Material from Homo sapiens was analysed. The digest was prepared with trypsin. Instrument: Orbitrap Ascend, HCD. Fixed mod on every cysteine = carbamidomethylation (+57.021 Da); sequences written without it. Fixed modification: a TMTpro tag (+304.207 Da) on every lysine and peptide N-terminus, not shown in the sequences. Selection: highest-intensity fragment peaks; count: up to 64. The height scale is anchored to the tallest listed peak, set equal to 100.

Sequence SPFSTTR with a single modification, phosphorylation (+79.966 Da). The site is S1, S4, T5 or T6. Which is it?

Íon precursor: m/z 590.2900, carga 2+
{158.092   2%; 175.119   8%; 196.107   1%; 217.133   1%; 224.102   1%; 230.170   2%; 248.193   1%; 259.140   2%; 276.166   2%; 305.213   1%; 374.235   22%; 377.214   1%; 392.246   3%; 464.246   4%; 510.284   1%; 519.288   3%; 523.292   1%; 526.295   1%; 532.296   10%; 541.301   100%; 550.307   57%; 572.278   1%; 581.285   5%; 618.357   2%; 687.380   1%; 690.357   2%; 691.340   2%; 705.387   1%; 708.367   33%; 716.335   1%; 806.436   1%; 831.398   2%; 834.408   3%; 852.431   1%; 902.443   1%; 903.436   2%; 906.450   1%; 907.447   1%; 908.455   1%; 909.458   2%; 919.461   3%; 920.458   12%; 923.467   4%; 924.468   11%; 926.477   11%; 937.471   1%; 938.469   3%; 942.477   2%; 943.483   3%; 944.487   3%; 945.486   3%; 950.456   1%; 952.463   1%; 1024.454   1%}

Localized to S1: S(ph)PFSTTR. y4 at 464.246, y6 at 708.367 and b3 at 716.335: consistent with S1, not with S4. The evidence from y3 at 377.214, y4 at 464.246 and y6 at 708.367 fits S1 and not T5. S1, not T6, is consistent with y2 at 276.166, y4 at 464.246 and y6 at 708.367.

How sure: almost certain, 99%
Annotation: 175.119 y1 | 276.166 y2 | 377.214 y3 | 464.246 y4 | 708.367 y6 | 716.335 b3 | 158.092 y1-NH3 | 259.140 y2-NH3 | 690.357 y6-H2O | 691.340 y6-NH3 | 618.357 b3-H3PO4 | 705.387 b4-H3PO4 | 806.436 b5-H3PO4 | 541.301 precursor-H3PO4^2+ | 581.285 precursor-H2O^2+ | 305.213 tag ion